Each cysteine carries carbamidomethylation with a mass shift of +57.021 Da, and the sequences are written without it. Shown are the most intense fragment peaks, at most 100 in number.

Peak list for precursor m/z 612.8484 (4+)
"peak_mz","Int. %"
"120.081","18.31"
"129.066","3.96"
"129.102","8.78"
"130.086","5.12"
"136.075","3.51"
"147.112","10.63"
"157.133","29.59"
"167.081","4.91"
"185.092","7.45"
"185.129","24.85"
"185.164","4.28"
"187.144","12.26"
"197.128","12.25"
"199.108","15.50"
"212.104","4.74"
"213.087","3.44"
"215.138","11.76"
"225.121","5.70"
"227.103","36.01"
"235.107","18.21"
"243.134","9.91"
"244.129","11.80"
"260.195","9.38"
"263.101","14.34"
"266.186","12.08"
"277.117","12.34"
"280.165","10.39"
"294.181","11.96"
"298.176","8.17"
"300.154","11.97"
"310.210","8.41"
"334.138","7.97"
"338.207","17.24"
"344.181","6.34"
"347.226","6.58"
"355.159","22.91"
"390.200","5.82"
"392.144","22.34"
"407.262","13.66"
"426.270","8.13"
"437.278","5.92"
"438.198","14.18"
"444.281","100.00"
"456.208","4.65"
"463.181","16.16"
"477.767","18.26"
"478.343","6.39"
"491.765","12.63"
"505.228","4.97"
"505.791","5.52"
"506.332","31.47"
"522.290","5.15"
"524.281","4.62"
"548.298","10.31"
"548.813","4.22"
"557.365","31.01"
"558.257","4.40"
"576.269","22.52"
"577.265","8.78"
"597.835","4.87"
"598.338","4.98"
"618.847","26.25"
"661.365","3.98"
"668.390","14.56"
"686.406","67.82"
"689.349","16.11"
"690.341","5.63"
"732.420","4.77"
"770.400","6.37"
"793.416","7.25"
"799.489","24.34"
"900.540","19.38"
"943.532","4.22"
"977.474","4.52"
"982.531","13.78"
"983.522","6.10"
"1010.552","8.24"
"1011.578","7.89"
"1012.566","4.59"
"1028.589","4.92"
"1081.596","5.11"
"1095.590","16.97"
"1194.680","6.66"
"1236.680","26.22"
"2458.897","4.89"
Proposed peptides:
1. IADFELPTIIVPE[Dehydrated]QTIEIPSIK 0.45
2. IADFELPT[Dehydrated]IIVPEQTIEIPSIK 0.40
Too few site-determining ions to place the modification firmly.
Source protein: Apolipoprotein B-100 (APOB, P04114) | Protein positions: 3847-3868 | Taxon: Homo sapiens
Ions assigned (best match): 120.081: immonium F | 129.102: y1-H2O | 130.086: y1-NH3 | 147.112: y1 | 157.133: a2 | 167.081: int PS-H2O | 185.092: int PS | 185.129: b2 | 187.144: int TI-CO | 197.128: int VP | 199.108: int PT | 215.138: int TI | 225.121: int EL-H2O | 235.107: int DF-CO | 243.134: int EL | 260.195: y2 | 263.101: int DF | 277.117: int FE | 280.165: int IPS-H2O | 298.176: int IPS | 300.154: b3 | 310.210: int IVP | 334.138: int ADF | 344.181: int TIE | 347.226: y3 | 390.200: int FEL | 392.144: int DFE | 426.270: y4-H2O | 438.198: int PE[Dehydrated]QT | 444.281: y4 | 463.181: int ADFE | 505.228: int DFEL | 505.791: y9-H2O(2+) | 557.365: y5 | 558.257: b5-H2O | 576.269: b5 | 618.847: y11(2+) | 686.406: y6 | 689.349: b6 | 799.489: y7 | 900.540: y8 | 982.531: b9-H2O | 1011.578: y9-NH3 | 1028.589: y9 | 1095.590: b10-H2O | 1194.680: b11-H2O | 1236.680: y11

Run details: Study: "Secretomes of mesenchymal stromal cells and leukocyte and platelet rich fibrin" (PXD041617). Derived from Homo sapiens. Protease for the digest: trypsin. For these measurements the instrument was LTQ Orbitrap Elite and fragmentation was done by HCD.